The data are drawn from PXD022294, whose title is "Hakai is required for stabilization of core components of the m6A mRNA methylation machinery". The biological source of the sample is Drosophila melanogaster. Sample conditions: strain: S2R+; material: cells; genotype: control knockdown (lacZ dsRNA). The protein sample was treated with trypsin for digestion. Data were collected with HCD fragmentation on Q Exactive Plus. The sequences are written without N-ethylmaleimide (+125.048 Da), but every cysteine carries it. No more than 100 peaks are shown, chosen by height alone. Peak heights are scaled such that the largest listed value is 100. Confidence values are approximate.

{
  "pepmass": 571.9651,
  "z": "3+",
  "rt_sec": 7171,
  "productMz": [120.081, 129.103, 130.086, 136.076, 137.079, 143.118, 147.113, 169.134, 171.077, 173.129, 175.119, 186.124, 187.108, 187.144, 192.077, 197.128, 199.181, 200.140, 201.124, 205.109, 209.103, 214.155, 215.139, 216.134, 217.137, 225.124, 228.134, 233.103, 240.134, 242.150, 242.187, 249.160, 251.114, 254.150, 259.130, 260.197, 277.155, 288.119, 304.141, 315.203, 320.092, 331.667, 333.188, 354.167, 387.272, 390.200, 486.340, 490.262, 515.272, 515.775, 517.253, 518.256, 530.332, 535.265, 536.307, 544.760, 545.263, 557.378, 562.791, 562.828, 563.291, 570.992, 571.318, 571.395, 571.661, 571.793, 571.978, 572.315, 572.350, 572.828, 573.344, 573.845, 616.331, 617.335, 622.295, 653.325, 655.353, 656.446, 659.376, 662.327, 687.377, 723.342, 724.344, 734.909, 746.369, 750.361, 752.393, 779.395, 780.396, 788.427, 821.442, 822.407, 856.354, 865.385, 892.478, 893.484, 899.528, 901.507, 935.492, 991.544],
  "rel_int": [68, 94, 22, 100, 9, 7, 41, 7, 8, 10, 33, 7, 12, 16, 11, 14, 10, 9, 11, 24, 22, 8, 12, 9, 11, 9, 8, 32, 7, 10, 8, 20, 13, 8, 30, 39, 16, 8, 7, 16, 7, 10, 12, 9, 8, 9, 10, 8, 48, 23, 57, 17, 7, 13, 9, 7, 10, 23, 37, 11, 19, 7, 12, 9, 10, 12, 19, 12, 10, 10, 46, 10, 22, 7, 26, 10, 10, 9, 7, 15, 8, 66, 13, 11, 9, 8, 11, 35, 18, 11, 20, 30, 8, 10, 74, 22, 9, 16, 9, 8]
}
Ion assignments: 175.119 y1, 333.188 y3, 535.265 y4, 622.295 y5, 723.342 y6, 822.407 y7, 935.492 y8, 216.134 b2, 616.331 b6, 779.395 b7, 390.200 b7++, 892.478 b8, 991.544 b9, 517.253 y4-H2O, 259.130 y4-H2O++, 288.119 int. DTA, 136.076 imm(Y), 137.079 imm(Y) iso1, 518.256 y4-H2O iso1, 617.335 b6 iso1, 724.344 y6 iso1, 780.396 b7 iso1, 893.484 b8 iso1
Best match: SKDTAIYLVTSW(+15.99)ASR (90%)
PTMs: oxidation on W12
Theoretical neutral mass: 1712.8733 Da
Precursor mass error: +0.1 ppm
Explained intensity: 34%